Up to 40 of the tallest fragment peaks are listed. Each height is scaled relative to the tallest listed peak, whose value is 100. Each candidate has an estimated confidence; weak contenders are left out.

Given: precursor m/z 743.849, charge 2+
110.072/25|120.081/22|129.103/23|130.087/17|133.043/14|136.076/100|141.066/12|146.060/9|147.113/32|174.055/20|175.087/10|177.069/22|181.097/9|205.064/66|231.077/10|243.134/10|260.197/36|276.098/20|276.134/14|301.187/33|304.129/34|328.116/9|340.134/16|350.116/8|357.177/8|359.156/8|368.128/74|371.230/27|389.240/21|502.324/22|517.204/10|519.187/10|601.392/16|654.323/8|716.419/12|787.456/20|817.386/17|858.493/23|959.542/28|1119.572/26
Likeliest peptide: M(+15.99)GYC(+57.02)TAADVIELK [0.99]
Formula: C63H103N15O22S2
Monoisotopic mass: 1485.6844 Da
Backbone bonds with an ion: 11 of 12
Protein: Exosome RNA helicase MTR4 (LOC126911517, A0A2H1V9T2)
Position in protein: 849-861
Organism: Spodoptera frugiperda
Stretches of unproven order: M1-G2
Fragment ions:
mz,ion
129.103,y1-18
130.087,y1-17
133.043,imm C(cam)
136.076,imm Y
141.066,b2-64
147.113,y1
177.069,a2
205.064,b2
243.134,int(IE)
260.197,y2
304.129,b3-64
340.134,a3
350.116,b3-18
357.177,int(AADV)
359.156,int(TAAD)
368.128,b3
371.230,y3-18
389.240,y3
502.324,y4
601.392,y5
716.419,y6
787.456,y7
858.493,y8
959.542,y9
1119.572,y10

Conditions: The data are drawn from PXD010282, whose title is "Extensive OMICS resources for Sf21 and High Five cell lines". Species listed for the study: Spodoptera frugiperda and Trichoplusia ni. Experimental condition: strain: Sf21; material: cells; extract: tryptic peptides, high pH reversed-phase prefractionated; method: MaxQuant Andromeda peak list, HCD FTMS. Proteolysis: trypsin. The software merged each recognised isotope cluster into one peak at charge 1.